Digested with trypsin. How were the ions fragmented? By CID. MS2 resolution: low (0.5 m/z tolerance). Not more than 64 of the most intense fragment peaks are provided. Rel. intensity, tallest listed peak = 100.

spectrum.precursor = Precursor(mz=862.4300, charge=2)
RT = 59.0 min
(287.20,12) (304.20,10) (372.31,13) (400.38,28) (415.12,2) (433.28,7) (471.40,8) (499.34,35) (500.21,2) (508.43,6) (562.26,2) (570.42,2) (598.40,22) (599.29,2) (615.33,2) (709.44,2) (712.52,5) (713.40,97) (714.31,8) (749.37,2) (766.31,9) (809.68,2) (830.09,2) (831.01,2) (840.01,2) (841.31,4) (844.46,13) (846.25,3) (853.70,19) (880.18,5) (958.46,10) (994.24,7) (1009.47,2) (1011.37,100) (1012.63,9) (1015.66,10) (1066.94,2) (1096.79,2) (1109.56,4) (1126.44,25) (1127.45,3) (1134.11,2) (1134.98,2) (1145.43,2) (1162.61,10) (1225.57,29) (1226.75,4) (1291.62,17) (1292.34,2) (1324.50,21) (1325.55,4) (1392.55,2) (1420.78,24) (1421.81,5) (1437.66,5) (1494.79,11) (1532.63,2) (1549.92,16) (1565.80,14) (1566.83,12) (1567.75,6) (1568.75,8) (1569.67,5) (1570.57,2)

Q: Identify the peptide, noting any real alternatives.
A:
- (+229.16)-GLVVDMNGFEEER: near certain

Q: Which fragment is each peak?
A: 287.20: b1, 304.20: y2, 372.31: a2, 400.38: b2, 415.12: y3-H2O, 433.28: y3, 471.40: a3, 499.34: b3, 500.21: b3+i, 562.26: y4, 570.42: a4, 598.40: b4, 599.29: b4+i, 709.44: y5, 713.40: b5, 714.31: b5+i, 766.31: y6, 844.46: b6, 853.70: precursor-H2O^2, 958.46: b7, 1011.37: y8, 1015.66: b8, 1126.44: y9, 1127.45: y9+i, 1145.43: b9-NH3, 1162.61: b9, 1225.57: y10, 1226.75: y10+i, 1291.62: b10, 1324.50: y11, 1325.55: y11+i, 1420.78: b11, 1421.81: b11+i, 1437.66: y12, 1549.92: b12

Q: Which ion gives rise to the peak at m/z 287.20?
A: The m/z 287.20 peak is b1, meaning the first residue (G), charge 1+.

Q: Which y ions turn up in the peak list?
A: y2, y3, y4, y5, y6, y8, y9, y10, y11 and y12.

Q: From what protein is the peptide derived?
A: Alanine--tRNA ligase, cytoplasmic (Aars1, Q8BGQ7, Mus musculus), residues 433 to 445.